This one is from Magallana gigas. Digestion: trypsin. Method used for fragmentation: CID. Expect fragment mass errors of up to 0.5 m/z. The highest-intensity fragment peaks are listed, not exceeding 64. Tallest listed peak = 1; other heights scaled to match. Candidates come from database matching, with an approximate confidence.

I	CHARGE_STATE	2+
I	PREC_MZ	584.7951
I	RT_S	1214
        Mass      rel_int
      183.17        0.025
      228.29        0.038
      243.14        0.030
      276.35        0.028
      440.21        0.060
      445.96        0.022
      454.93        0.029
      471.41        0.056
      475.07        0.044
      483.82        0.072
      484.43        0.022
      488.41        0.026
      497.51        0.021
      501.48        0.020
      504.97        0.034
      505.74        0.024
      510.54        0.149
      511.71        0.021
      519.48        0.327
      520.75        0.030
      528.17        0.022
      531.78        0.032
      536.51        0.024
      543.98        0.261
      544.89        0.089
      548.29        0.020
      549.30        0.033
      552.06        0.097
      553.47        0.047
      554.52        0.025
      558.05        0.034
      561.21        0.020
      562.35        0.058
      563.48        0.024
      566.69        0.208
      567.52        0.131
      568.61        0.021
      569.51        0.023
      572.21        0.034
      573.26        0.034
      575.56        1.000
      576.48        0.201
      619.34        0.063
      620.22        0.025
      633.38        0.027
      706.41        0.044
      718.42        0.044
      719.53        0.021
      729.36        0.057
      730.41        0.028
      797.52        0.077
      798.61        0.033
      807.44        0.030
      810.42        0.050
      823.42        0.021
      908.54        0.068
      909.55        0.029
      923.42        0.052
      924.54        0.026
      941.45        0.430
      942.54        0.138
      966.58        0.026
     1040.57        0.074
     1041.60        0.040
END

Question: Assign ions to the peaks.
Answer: y6 (729.36), y8 (941.45), y9 (1040.57), y9++ (520.75), b2 (228.29), b4 (440.21), b6 (706.41), b7 (807.44), b8 (908.54), b9++ (519.48), y2-H2O (243.14), y8-H2O (923.42), parent-H2O++ (575.56), y6 13C (730.41), b8 13C (909.55), y8-H2O 13C (924.54), y8 13C (942.54), y9 13C (1041.60)

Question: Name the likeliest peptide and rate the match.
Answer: KVPDEHTTEL 0.99

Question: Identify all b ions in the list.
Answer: b2, b4, b6, b7, b8 and b9.

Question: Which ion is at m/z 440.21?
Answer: m/z 440.21 represents b4, namely the first 4 residues (KVPD), charge 1+.

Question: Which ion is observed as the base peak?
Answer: The identity of the m/z 575.56 peak is parent-H2O++: the whole peptide after loss of water.